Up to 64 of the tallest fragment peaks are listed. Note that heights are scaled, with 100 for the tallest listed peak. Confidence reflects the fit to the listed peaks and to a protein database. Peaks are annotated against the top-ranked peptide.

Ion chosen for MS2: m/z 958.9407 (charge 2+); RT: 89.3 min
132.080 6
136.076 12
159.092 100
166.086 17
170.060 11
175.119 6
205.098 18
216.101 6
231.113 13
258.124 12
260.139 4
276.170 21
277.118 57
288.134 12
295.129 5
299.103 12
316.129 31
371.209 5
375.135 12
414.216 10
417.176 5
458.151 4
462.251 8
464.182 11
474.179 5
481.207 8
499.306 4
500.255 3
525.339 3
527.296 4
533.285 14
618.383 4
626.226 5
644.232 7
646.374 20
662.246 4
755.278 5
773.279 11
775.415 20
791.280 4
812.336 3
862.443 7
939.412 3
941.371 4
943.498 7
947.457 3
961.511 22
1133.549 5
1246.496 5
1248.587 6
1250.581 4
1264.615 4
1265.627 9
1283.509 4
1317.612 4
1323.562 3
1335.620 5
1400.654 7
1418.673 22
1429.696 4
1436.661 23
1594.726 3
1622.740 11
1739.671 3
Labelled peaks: 159.092: Imm-W, 166.086: y(1)+, 258.124: WA internal, 260.139: TW-CO internal, 276.170: b(2)+, 277.118: y(2)-H2O+, 288.134: TW internal, 295.129: y(2)+, 316.129: WE internal, 371.209: WAI internal, 417.176: TWE internal, 462.251: b(3)+, 481.207: y(3)+, 533.285: b(4)+, 646.374: b(5)+, 775.415: b(6)+, 862.443: b(7)+, 943.498: b(8)-H2O+, 961.511: b(8)+, 1133.549: b(10)+, 1248.587: b(11)+, 1317.612: b(12)-H2O+, 1335.620: b(12)+, 1436.661: b(13)+, 1622.740: b(14)+
Proposed peptides:
1. FKWAIESVGDDSTWEF (confidence 99%)
Modifications: none
Molecular formula: C90H121N19O28
Theoretical neutral mass: 1915.8628 Da
Backbone bonds with an ion: 13 of 15
Neutral mass: 1915.867 Da

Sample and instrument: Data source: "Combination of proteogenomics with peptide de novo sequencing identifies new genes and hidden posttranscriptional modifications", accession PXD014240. Species: Sordaria macrospora. Sample details: strain: R19027 (wild type); genotype: wild type; genome: PRJNA391581; material: mycelium; time: 7 days; medium: BMM liquid medium; method: trypsin digestion, pH 8. Enzyme: trypsin.